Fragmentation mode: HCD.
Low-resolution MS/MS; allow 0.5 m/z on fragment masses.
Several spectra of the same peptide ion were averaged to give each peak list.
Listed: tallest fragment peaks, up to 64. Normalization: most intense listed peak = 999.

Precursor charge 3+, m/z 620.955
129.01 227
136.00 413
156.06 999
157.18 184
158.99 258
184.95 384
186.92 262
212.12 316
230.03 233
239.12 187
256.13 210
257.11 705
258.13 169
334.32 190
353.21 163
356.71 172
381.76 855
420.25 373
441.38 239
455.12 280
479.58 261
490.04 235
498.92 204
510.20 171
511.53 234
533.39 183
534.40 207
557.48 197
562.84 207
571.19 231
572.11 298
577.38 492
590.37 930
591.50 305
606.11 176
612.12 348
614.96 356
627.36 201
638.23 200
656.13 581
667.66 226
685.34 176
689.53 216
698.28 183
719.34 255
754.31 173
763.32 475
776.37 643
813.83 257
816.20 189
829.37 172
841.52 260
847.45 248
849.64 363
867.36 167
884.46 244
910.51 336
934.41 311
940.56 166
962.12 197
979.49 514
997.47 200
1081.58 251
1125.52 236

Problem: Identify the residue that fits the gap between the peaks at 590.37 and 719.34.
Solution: Observed difference: 128.97. Matching residue: glutamate (E). Residue mass: 129.04.

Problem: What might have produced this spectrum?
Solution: QTLGQHDFSAGEGLYTH
Confidence in the match: confident, 99%

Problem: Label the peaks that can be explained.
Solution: 136.00 Imm-Y, 156.06 y1, 212.12 b2-H2O, 230.03 b2, 239.12 y2-H2O, 257.11 y2, 420.25 y3, 498.92 b9-H2O++, 510.20 b5-H2O, 533.39 y4, 534.40 b10-H2O++, 562.84 b11-H2O++, 572.11 b11++, 590.37 y5, 591.50 y5 13C, 614.96 prec-H2O+++, 627.36 b12-H2O++, 719.34 y6, 763.32 b7-NH3, 776.37 y7, 829.37 y8-H2O, 847.45 y8, 867.36 y16++, 934.41 y9, 997.47 b9-NH3, 1081.58 y10, 1125.52 b11-NH3

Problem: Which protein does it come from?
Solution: Aspartate--ammonia ligase (asnA, P00963), residues 79 to 95.